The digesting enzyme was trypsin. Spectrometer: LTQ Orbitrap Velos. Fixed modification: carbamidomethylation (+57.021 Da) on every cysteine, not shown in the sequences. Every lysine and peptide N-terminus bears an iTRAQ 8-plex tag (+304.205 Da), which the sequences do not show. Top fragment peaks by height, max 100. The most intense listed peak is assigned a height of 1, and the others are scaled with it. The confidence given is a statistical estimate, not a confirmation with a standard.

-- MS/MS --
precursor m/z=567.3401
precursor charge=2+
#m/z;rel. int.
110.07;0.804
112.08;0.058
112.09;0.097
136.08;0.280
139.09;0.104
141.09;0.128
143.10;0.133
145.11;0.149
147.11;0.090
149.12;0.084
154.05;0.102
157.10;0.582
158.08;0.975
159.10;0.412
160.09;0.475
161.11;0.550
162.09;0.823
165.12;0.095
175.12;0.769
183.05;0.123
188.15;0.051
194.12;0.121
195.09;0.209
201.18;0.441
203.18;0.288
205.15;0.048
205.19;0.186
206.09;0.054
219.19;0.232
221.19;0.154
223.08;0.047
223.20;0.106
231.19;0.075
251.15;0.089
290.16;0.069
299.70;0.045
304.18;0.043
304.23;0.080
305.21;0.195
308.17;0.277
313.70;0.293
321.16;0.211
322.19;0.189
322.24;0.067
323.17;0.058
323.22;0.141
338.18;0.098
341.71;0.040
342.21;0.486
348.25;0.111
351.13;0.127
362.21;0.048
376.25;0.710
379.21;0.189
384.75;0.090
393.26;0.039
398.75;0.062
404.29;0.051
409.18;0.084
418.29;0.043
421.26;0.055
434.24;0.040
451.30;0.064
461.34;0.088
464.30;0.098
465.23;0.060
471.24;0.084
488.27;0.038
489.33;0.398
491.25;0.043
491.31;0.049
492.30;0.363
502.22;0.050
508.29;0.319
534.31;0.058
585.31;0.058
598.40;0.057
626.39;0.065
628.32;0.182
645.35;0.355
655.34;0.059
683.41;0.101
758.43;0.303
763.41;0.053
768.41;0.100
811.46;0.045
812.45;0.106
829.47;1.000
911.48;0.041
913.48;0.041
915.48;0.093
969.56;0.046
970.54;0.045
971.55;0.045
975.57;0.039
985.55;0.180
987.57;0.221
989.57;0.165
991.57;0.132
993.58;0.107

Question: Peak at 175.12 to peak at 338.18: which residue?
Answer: That is a gap of 163.06, so it matches tyrosine (Y) (residue mass 163.06).

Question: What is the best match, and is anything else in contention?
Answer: ALHGLYR
Estimated probability: 98%

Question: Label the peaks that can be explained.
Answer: 175.12 y1+, 338.18 y2+, 508.29 y4+, 645.35 y5+, 323.17 y5++, 758.43 y6+, 376.25 b1+, 489.33 b2+, 626.39 b3+, 683.41 b4+, 342.21 b4++, 398.75 b5++, 321.16 y2-NH3+, 434.24 y3-NH3+, 628.32 y5-NH3+, 348.25 a1+, 461.34 a2+, 598.40 a3+, 308.17 int. LHG, 471.24 int. HGLY, 110.07 imm(H), 112.09 imm(R-NH3), 136.08 imm(Y), 305.21 whole tag

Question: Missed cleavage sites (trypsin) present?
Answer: No site was missed.

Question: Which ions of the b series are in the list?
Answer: b1, b2, b3, b4 and b5.

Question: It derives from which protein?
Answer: Large ribosomal subunit protein uL6c (rpl6, A0T0J3), residues 63 to 69.